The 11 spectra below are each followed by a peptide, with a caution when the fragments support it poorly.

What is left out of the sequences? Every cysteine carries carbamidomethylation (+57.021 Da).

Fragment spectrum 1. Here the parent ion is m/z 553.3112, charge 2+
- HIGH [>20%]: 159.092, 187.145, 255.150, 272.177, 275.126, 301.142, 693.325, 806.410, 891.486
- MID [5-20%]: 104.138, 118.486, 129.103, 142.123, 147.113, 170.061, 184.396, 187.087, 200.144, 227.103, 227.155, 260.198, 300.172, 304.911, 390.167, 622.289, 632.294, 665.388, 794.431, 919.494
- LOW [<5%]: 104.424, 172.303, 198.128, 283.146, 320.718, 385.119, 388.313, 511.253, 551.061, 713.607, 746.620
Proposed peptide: LTPEYLELK
Confidence: 90%
Competing matches: none close
Molecular formula: C52H84N10O16; From protein: Erlin-1 (Erlin1, Q91X78); Precursor neutral mass: 1104.608 Da
Fragment assignments: 129.103 is y(1)-H2O | 147.113 is y(1) | 187.145 is a(2) | 260.198 is y(2) | 665.388 is y(5) | 794.431 is y(6) | 891.486 is y(7)

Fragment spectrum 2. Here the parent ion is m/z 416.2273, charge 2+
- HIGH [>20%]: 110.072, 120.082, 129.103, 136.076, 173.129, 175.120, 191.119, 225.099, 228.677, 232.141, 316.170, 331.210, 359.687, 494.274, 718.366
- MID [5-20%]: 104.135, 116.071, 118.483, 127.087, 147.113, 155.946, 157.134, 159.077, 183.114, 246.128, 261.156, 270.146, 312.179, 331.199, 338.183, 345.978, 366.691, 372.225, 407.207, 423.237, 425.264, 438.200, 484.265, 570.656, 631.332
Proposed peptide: ISHAFTR
Confidence: 85%
Competing matches: none close
Molecular formula: C37H58N12O10; From protein: Isoform 2 of Proto-oncogene tyrosine-protein kinase receptor Ret (Ret, P35546-2); Precursor neutral mass: 830.440 Da
Fragment assignments: 110.072 is Imm-H | 120.082 is Imm-F | 173.129 is a(2) | 175.120 is y(1) | 183.114 is b(2)-H2O | 225.099 is internal SH | 316.170 is y(5)++ | 338.183 is b(3) | 359.687 is y(6)++ | 423.237 is y(3) | 494.274 is y(4) | 631.332 is y(5) | 718.366 is y(6)

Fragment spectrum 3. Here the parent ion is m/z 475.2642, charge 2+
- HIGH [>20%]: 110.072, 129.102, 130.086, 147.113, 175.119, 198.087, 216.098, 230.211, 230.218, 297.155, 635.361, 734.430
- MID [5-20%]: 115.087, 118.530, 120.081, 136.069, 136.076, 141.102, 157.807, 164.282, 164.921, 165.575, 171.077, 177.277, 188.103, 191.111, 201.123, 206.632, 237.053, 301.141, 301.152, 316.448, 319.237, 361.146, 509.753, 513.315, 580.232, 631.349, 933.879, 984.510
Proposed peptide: unassigned
Precursor neutral mass: 948.514 Da

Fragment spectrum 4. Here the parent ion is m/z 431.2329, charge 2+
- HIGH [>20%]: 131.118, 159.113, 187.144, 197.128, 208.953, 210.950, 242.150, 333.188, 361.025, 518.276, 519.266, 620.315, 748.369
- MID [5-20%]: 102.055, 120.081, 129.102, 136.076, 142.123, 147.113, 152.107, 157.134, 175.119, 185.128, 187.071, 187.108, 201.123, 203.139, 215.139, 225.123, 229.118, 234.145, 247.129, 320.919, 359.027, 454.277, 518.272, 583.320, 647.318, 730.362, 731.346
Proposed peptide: LQTWGTR
Confidence: 95%
Competing matches: none close
Molecular formula: C38H60N12O11; From protein: Aldehyde dehydrogenase family 16 member A1 (Aldh16a1, Q571I9); Precursor neutral mass: 860.451 Da
Fragment assignments: 175.119 is y(1) | 225.123 is b(2)-NH3 | 242.150 is b(2) | 333.188 is y(3) | 519.266 is y(4) | 620.315 is y(5) | 730.362 is y(6)-H2O | 731.346 is y(6)-NH3 | 748.369 is y(6)

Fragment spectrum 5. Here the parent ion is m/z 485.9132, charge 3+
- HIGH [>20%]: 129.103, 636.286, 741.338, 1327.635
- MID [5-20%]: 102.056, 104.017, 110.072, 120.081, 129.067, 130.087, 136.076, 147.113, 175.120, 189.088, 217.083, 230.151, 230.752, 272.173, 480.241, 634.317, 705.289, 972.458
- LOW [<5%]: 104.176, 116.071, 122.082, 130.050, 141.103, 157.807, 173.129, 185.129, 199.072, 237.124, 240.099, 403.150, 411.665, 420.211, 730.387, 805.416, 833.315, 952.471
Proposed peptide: KSEMAFKGQNSTK
Confidence: 75%
Competing matches: none close
Precursor neutral mass: 1454.718 Da
Fragment assignments: 102.056 is Imm-E | 116.071 is y(2)-NH3++ | 120.081 is Imm-F | 129.103 is y(1)-H2O | 130.087 is y(1)-NH3 | 147.113 is y(1) | 230.151 is y(2)-H2O | 480.241 is prec-NH3+++ | 634.317 is y(6) | 1327.635 is y(12)

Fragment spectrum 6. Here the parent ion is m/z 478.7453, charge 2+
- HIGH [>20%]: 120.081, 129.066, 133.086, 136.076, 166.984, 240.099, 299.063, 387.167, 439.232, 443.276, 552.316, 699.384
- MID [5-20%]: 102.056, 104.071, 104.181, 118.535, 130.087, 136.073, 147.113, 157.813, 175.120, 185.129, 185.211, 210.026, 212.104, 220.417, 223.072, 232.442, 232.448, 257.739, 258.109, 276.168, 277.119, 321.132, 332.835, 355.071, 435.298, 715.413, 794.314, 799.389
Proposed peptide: EQFLYTR
Confidence: 90%
Competing matches: none close
Molecular formula: C44H65N11O13; From protein: Mitochondrial inner membrane m-AAA protease component AFG3L1 (Afg3l1, Q920A7); Precursor neutral mass: 955.476 Da
Fragment assignments: 102.056 is a(1) | 120.081 is Imm-F | 136.076 is Imm-Y | 175.120 is y(1) | 240.099 is b(2)-H2O | 258.109 is b(2) | 276.168 is y(2) | 387.167 is b(3)-H2O | 439.232 is y(3) | 552.316 is y(4) | 699.384 is y(5)

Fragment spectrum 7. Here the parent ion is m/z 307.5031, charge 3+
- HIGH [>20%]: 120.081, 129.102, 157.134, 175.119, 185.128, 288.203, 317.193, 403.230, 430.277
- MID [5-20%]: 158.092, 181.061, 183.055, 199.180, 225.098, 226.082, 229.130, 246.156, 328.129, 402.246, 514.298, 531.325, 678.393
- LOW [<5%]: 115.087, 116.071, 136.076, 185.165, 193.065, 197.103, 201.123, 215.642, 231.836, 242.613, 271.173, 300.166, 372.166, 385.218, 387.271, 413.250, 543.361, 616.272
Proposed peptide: no reliable match
Precursor neutral mass: 919.487 Da

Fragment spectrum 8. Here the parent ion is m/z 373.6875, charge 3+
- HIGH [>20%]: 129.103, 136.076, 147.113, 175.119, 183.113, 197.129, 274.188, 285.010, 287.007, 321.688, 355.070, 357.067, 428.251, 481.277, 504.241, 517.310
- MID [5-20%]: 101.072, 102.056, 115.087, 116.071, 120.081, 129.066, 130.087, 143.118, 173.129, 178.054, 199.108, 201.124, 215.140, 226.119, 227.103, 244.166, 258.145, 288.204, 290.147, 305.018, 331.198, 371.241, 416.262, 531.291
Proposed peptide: not identified
Precursor neutral mass: 1118.041 Da

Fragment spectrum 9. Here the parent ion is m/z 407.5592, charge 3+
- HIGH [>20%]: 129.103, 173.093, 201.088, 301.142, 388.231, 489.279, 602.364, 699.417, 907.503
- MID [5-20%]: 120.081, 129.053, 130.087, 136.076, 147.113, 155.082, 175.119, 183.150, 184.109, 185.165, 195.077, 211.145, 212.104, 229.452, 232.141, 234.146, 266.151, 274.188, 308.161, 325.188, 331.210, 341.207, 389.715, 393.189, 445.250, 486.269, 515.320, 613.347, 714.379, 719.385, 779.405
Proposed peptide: AELPGTHPLASK
Confidence: 90%
Competing matches: none close
Molecular formula: C54H89N15O17; From protein: Uridine 5'-monophosphate synthase (Umps, P13439); Precursor neutral mass: 1219.656 Da
Fragment assignments: 129.103 is y(1)-H2O | 130.087 is y(1)-NH3 | 147.113 is y(1) | 173.093 is a(2) | 201.088 is b(2) | 234.146 is y(2) | 393.189 is internal PGTH | 445.250 is y(9)-H2O++ | 515.320 is y(5) | 907.503 is y(9)

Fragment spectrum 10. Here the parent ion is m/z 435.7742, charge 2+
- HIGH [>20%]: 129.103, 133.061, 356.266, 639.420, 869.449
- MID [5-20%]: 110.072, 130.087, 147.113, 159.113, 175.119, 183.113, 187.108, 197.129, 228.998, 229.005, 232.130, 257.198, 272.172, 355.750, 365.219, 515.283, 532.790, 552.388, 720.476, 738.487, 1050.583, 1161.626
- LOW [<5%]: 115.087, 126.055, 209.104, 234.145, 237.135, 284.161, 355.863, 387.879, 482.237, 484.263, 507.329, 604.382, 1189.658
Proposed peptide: no reliable match
Precursor neutral mass: 869.534 Da

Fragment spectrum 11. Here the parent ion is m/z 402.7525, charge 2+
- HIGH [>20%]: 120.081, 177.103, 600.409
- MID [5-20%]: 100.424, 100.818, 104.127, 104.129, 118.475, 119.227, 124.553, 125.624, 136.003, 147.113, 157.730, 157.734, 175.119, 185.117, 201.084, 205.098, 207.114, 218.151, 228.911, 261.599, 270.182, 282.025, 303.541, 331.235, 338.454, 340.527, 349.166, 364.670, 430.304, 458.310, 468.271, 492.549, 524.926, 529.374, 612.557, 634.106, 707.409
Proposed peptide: GFAVVLAK
Confidence: 95%
Competing matches: none close
Molecular formula: C39H65N9O9; From protein: S-adenosyl-L-methionine-dependent tRNA 4-demethylwyosine synthase TYW1 (Tyw1, Q8BJM7); Precursor neutral mass: 803.490 Da
Fragment assignments: 120.081 is Imm-F | 147.113 is y(1) | 177.103 is a(2) | 205.098 is b(2) | 218.151 is y(2) | 270.182 is internal AVV | 331.235 is y(3) | 430.304 is y(4) | 529.374 is y(5) | 600.409 is y(6)

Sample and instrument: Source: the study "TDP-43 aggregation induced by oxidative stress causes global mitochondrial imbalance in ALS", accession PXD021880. Derived from Mus musculus. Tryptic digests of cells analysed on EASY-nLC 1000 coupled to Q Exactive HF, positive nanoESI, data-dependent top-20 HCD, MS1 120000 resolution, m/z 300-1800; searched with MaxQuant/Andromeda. Digestion of the proteins employed trypsin. These spectra were measured on Q Exactive HF. Multiply charged fragments may be listed at their singly charged m/z, since the data were charge-deconvoluted.